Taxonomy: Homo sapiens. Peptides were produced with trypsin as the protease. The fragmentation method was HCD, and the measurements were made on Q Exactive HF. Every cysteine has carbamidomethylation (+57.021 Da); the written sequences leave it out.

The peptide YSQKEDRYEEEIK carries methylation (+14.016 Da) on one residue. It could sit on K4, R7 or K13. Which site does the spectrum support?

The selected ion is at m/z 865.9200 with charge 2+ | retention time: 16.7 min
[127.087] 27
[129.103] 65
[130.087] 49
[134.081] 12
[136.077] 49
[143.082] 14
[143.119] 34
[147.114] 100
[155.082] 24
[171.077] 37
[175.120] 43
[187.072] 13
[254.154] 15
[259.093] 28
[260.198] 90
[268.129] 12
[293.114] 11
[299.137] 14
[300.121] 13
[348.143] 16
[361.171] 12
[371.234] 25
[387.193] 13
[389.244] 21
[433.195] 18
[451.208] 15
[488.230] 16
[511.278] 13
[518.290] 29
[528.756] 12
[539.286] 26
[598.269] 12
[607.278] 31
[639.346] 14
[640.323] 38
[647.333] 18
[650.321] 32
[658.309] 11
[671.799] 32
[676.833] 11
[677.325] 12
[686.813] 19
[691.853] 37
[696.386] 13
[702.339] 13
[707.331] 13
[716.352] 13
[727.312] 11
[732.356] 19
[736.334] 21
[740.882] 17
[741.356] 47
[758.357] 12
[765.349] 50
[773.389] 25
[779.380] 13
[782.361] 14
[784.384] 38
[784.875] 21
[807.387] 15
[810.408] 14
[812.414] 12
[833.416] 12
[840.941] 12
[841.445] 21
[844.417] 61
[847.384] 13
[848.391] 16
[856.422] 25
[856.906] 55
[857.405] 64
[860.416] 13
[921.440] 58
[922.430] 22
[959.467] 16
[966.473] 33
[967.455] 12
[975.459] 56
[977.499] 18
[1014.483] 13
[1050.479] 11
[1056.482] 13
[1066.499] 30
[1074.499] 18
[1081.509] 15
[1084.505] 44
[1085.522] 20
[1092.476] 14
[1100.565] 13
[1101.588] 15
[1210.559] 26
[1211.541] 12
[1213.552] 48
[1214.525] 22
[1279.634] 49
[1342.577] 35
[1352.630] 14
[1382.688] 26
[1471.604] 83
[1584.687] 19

The signal assigned to b(5) at 650.321, b(6) at 765.349 and y(7) at 966.473 is compatible with K4 and not with R7. Ion(s) y(1) at 147.114, y(2) at 260.198 and b(7) at 921.440: match for K4, no match for K13. The site is K4, that is, YSQK[+14.0157]EDRYEEEIK.

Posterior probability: 90%
Fragment assignments: 129.103 [y(1)-18], 130.087 [y(1)-17], 136.077 [Imm-Y], 147.114 [y(1)], 259.093 [int EE], 260.198 [y(2)], 293.114 [int YE], 371.234 [y(3)-18], 389.244 [y(3)], 518.290 [y(4)], 598.269 [b(9)-18^2+], 607.278 [b(9)^2+], 647.333 [y(5)], 650.321 [b(5)], 671.799 [b(10)^2+], 676.833 [y(10)^2+], 727.312 [b(11)-18^2+], 732.356 [y(11)-17^2+], 736.334 [b(11)^2+], 740.882 [y(11)^2+], 765.349 [b(6)], 784.384 [y(12)^2+], 856.906 [precursor-18^2+], 857.405 [precursor-17^2+], 921.440 [b(7)], 966.473 [y(7)], 1066.499 [b(8)-18], 1081.509 [y(8)], 1084.505 [b(8)], 1210.559 [y(9)], 1213.552 [b(9)], 1342.577 [b(10)], 1584.687 [b(12)]